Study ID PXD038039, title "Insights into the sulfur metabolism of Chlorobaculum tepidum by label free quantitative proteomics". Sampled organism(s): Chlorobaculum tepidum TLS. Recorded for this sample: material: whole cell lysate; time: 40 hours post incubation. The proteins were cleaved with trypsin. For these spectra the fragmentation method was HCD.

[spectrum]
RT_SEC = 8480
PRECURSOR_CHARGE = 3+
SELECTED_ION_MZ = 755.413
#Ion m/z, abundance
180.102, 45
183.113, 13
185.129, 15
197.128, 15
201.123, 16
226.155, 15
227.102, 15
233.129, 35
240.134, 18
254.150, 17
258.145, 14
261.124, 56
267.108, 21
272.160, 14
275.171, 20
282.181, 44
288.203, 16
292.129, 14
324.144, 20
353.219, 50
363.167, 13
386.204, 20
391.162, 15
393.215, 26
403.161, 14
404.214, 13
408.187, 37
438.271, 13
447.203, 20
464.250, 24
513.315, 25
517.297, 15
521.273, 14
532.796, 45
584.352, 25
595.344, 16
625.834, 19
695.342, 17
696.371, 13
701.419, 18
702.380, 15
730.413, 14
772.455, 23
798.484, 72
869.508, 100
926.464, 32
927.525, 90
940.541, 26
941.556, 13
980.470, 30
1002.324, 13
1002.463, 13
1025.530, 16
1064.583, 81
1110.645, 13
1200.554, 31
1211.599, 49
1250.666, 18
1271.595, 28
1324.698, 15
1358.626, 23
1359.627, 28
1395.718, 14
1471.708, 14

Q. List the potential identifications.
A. MPKPEIETVEGIAPAIAIEQK (99%)

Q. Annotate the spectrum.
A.
240.134,APA internal
258.145,y2-NH3
275.171,y2
282.181,IAP internal
353.219,IAPA internal
386.204,y3-H2O
404.214,y3
517.297,y4
595.344,PAIAIE internal
696.371,b6
701.419,y6
772.455,y7
869.508,y8
926.464,b8
940.541,y9
1025.530,b9
1110.645,y11
1211.599,b11
1395.718,b13

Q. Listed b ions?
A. b6, b8, b9, b11 and b13.

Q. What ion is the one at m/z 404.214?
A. At m/z 404.214: y3, corresponding to the last 3 residues (EQK), charge 1+.

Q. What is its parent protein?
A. UvrABC system protein A (uvrA2, Q8KF05), residues 64 to 84.

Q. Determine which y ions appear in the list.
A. y2, y3, y4, y6, y7, y8, y9 and y11.